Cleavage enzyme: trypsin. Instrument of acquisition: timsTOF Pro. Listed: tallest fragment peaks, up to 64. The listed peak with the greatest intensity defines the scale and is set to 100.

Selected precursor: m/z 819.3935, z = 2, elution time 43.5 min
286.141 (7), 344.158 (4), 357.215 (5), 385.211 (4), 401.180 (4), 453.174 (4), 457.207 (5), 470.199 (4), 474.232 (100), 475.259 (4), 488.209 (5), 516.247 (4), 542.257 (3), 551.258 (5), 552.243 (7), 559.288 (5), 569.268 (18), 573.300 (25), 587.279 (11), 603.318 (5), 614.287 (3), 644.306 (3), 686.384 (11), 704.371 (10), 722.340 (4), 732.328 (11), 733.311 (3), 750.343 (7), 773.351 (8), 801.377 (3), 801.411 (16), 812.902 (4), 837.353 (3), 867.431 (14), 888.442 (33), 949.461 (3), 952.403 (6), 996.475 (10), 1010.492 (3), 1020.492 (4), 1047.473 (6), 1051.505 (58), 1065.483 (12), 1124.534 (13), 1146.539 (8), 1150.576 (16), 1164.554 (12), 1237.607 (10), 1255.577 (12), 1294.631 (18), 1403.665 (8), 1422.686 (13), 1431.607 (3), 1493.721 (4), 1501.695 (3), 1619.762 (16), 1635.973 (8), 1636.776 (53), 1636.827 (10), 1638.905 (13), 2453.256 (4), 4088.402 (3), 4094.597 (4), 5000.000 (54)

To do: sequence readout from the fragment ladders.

For the precursor at m/z 819.3935 in charge state 2+, the neutral mass is 1636.772 Da.

y series, reading in from the C-terminus, initial value water plus a proton (19.018):
y? 474.232: +455.214 = a gap that this step does not resolve
y? 573.300: +99.068 = V
y? 686.384: +113.084 = L/I
y? 801.411: +115.027 = D
y? 888.442: +87.031 = S
y? 1051.505: +163.063 = Y
y? 1150.576: +99.071 = V
y? 1237.607: +87.031 = S
y? 1294.631: +57.024 = G
y? 1422.686: +128.055 = Q
y? 1493.721: +71.035 = A
Last y ion to MH+: 144.06 = a gap that fits G + S (order open)

b ladder, starting at 1.007 for a proton, read from the N-terminus:
b? 344.158: +343.151 = a gap that this step does not resolve
b? 401.180: +57.022 = G
b? 488.209: +87.029 = S
b? 587.279: +99.070 = V
b? 750.343: +163.064 = Y
b? 952.403: +202.060 = a gap that fits A + M, or D + S (order open)
b? 1065.483: +113.080 = L/I
b? 1164.554: +99.071 = V
MH+ less water exceeds the last b ion by 455.22, corresponding to a gap that this step does not resolve

Reading, N- to C-terminus: {144.06}AQGSVYSDLV{455.214} (unresolved stretches are given as masses). L stands for leucine or isoleucine, which have the same mass.

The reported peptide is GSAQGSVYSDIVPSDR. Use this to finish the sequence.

- GS: calculated 144.053, observed 144.06
- PSDR: calculated 455.213, observed 455.214
Total: 1636.769 Da calculated, 1636.772 Da from the precursor.

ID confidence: very strong
Ion assignments: {"474.23": "y4", "573.30": "y5 +V", "686.38": "y6 +I", "801.41": "y7 +D", "888.44": "y8 +S", "1051.51": "y9 +Y", "1150.58": "y10 +V", "1237.61": "y11 +S", "1294.63": "y12 +G", "1422.69": "y13 +Q", "1493.72": "y14 +A", "344.16": "b4", "401.18": "b5 +G", "488.21": "b6 +S", "587.28": "b7 +V", "750.34": "b8 +Y", "952.40": "b10 +SD", "1065.48": "b11 +I", "1164.55": "b12 +V", "457.21": "y4-NH3", "470.20": "b6-H2O", "569.27": "b7-H2O", "732.33": "b8-H2O", "733.31": "b8-NH3", "1047.47": "b11-H2O", "1146.54": "b12-H2O", "559.29": "a7"}